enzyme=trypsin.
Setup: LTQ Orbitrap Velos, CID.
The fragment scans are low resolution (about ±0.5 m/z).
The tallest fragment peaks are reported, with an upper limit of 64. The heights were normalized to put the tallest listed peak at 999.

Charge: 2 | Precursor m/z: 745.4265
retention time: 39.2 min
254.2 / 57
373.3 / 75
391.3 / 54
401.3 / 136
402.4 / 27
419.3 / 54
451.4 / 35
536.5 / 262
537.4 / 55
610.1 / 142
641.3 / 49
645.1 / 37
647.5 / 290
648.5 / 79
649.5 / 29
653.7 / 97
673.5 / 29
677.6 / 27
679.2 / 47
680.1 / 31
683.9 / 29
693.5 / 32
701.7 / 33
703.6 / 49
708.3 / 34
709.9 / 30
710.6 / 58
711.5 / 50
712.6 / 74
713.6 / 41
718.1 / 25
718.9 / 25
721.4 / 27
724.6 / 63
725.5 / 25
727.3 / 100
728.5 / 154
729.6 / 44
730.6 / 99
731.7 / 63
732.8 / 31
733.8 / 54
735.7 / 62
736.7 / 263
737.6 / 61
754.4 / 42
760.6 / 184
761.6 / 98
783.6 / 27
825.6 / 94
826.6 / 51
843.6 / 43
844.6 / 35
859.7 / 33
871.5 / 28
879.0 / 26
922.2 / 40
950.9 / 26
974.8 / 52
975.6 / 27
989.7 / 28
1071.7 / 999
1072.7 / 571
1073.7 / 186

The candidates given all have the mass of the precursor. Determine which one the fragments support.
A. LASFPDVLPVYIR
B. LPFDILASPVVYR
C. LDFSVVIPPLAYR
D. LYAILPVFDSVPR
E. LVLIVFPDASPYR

Option A. Matching b and y ions: 12 for A, 1 for B, 1 for C, 0 for D and 1 for E.

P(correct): 99%
Explained peaks: 451.4 -> y3; 647.5 -> y5; 760.6 -> y6; 859.7 -> y7; 974.8 -> y8; 1071.7 -> y9; 536.5 -> y9++; 610.1 -> y10++; 653.7 -> y11++; 419.3 -> b4; 730.6 -> b7; 843.6 -> b8; 254.2 -> b3-H2O; 401.3 -> b4-H2O; 712.6 -> b7-H2O; 825.6 -> b8-H2O; 391.3 -> a4; 736.7 -> precursor-H2O++; 402.4 -> b4-H2O M+1; 648.5 -> y5 M+1; 713.6 -> b7-H2O M+1; 761.6 -> y6 M+1; 826.6 -> b8-H2O M+1; 975.6 -> y8 M+1; 1072.7 -> y9 M+1